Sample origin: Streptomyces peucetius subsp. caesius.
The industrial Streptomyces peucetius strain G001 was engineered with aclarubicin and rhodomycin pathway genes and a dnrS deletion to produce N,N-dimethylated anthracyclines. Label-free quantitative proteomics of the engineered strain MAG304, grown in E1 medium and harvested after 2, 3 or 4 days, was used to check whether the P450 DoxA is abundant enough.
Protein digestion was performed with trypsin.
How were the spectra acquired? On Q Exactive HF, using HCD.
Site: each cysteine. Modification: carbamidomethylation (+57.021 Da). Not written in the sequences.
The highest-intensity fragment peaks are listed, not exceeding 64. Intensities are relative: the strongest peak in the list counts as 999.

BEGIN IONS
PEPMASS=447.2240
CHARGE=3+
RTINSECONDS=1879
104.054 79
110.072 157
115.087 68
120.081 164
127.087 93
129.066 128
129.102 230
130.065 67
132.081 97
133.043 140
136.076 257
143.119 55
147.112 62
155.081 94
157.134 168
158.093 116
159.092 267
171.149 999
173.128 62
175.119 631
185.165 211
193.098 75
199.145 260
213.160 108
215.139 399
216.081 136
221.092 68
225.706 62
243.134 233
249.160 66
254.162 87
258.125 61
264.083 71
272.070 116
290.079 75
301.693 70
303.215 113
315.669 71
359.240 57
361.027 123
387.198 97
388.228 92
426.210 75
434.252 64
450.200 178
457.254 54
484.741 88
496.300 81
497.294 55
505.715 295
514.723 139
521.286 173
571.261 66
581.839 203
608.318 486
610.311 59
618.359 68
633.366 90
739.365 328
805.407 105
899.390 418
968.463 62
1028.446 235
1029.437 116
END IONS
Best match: VVIECMSSMKR
Estimated confidence: 99%
Runners-up: n/a
Chemical formula: C54H98N16O17S3
Precursor mass error: +3.3 ppm
Explained intensity: 58%
Bonds covered: 9 of 10
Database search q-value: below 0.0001
Species: Streptomyces peucetius
Observed mass: 1338.650 Da
Order not fixed by the main ion series: none
Ion assignments: 104.05 (imm(M)); 133.04 (imm(C(cam))); 158.09 (y(1)-NH3); 171.15 (a(2)); 175.12 (y(1)); 185.17 (int VI-CO); 199.15 (b(2)); 213.16 (int VI); 215.14 (int IE-CO); 243.13 (int IE); 272.07 (int EC-H2O); 290.08 (int EC); 303.22 (y(2)); 434.25 (y(3)); 450.20 (y(7) 2+); 505.72 (y(8)-H2O 2+); 514.72 (y(8) 2+); 521.29 (y(4)); 571.26 (y(9) 2+); 608.32 (y(5)); 739.37 (y(6)); 899.39 (y(7)); 1028.45 (y(8))